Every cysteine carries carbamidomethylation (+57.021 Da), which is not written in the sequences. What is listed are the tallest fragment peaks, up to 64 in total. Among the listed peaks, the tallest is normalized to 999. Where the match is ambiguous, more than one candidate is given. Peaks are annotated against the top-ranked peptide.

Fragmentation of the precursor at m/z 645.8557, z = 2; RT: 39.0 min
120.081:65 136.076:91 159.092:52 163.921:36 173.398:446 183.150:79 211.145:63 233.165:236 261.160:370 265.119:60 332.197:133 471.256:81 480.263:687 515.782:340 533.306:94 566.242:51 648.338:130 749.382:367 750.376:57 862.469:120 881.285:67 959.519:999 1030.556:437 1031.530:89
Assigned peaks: 533.306 y5; 648.338 y6; 749.382 y7; 862.469 y8; 959.519 y9; 480.263 y9²⁺; 1030.556 y10; 515.782 y10²⁺; 261.160 b2; 332.197 b3; 471.256 y9-H2O²⁺; 233.165 a2; 183.150 internal PL-CO; 211.145 internal PL; 120.081 imm(F)
Leading candidate: LFAPLTDLSSAR
Posterior probability: 99%
Close rivals: none close
PTMs: none
Monoisotopic mass: 1289.6980 Da
Bond coverage: 6 of 11
Source protein: Putative multidrug export ATP-binding/permease protein (FEAC_07500, A0A0D8FXD9)
Location: 304-315
Precursor neutral mass: 1289.697 Da
Stretches of unproven order: L1-F2, L8-R12

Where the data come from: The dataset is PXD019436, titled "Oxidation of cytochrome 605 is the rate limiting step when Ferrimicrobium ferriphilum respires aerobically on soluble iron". Sample organism: Ferrimicrobium acidiphilum DSM 19497. Experimental condition: run type: fraction series; strain: DSM 19497; material: cells; fraction: basic reverse phase fraction 03. Digestion was done with trypsin. The instrument was Orbitrap Fusion, and the fragmentation method was HCD.